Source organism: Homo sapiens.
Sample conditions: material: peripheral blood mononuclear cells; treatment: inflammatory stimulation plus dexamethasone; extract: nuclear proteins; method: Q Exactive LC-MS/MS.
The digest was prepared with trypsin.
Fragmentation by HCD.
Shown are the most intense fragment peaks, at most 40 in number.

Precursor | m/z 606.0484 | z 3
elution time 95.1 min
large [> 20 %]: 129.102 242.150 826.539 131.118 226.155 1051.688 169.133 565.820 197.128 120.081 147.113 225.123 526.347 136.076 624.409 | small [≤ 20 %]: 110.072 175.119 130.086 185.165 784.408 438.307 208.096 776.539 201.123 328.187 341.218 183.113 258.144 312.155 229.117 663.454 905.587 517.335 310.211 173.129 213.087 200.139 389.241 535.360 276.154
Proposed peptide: LQVLDPVPKPVIKIEK (0.99)
Chemical formula: C86H150N20O22; Calculated mass: 1815.1234 Da; Mass error: +0.0 ppm; Protein match: CD48 antigen (CD48, P09326); Protein positions: 125-140; Neutral mass: 1815.123 Da; Order not shown by the fragments: L1-Q2, L4-D5, P6-V7, P8-K9, P10-I12
Assignments: 147.11: y1, 276.15: y2, 389.24: y3, 517.34: y4, 826.54: y7, 1051.69: y9, 526.35: y9++, 624.41: y11++, 242.15: b2, 341.22: b3, 129.10: y1-H2O, 130.09: y1-NH3, 258.14: y2-H2O, 225.12: b2-NH3, 310.21: internal PVI, 312.16: internal DPV, 328.19: internal VLD, 438.31: internal KPVI, 535.36: internal PKPVI, 663.45: internal PKPVIK